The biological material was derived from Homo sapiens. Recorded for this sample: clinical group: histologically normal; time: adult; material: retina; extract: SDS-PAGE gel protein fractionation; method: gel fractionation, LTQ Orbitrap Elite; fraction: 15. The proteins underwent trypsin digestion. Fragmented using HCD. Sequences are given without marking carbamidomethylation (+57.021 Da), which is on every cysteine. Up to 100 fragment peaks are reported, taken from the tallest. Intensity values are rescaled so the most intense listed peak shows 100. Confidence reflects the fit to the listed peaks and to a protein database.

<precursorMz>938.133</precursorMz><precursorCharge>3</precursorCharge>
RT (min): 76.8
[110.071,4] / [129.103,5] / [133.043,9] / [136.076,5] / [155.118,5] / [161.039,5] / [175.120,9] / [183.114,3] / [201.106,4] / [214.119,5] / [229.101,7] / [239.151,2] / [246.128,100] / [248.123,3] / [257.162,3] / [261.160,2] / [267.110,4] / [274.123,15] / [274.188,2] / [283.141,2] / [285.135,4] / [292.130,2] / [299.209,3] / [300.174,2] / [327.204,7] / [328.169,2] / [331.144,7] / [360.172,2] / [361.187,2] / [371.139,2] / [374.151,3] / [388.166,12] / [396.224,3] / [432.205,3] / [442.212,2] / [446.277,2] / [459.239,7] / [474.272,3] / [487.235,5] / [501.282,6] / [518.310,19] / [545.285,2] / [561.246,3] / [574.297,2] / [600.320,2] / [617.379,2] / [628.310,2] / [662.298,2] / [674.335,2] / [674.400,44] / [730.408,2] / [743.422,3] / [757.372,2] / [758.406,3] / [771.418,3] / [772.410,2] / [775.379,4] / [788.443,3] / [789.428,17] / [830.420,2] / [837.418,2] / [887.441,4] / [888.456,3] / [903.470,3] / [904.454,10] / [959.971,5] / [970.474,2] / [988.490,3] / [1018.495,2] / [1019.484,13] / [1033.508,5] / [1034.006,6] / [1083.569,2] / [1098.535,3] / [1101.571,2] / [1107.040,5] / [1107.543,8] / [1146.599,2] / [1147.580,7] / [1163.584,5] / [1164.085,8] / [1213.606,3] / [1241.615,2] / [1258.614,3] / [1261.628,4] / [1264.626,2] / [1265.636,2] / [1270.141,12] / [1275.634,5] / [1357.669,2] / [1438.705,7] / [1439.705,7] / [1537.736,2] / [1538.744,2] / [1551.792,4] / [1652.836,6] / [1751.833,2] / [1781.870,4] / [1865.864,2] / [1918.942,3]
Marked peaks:
175.120	y1 +R
274.188	y2 +V
518.310	y4 +PF
617.379	y5 +V
674.400	y6 +G
789.428	y7 +N(deam)
904.454	y8 +D
1019.484	y9 +D
1147.580	y10 +K
574.297	y10^2
1275.634	y11 +Q
1438.705	y12 +Y
1551.792	y13 +L
1652.836	y14 +T
1781.870	y15 +E
1918.942	y16 +H
959.971	y16^2
1033.508	y17^2 +F
1107.040	y18^2 +F
1163.584	y19^2 +I
1241.615	y21^2 +GV
1270.141	y22^2 +G
274.123	b2 +CI
331.144	b3 +G
388.166	b4 +G
487.235	b5 +V
600.320	b6 +I
257.162	y2-NH3
501.282	y4-NH3
772.410	y7-NH3
1258.614	y11-NH3
1098.535	y18-NH3^2
888.456	b15-H2O^2
133.043	a1
246.128	a2
360.172	a4
459.239	a5
214.119	internal GGV
261.160	internal IF
267.110	internal HE
285.135	internal FH
292.130	internal YQ
327.204	internal IGGV
432.205	internal FFH
545.285	internal IFFH
561.246	internal FFHE
110.071	immonium H
136.076	immonium Y
1034.006	y17^2 M+1
1107.543	y18^2 M+1
1164.085	y19^2 M+1
1439.705	y12 M+1
Top candidate: CIGGVIFFHETLYQKDDN(deam)GVPFVR
ID confidence: near certain
Alternative assignments: none
Mods: deamidation on N18
Molecular formula: C129H190N32O37S
Matched intensity: 77%
Bonds covered: 21 of 23
Precursor neutral mass: 2811.377 Da
Order not shown by the fragments: C1-I2, P21-F22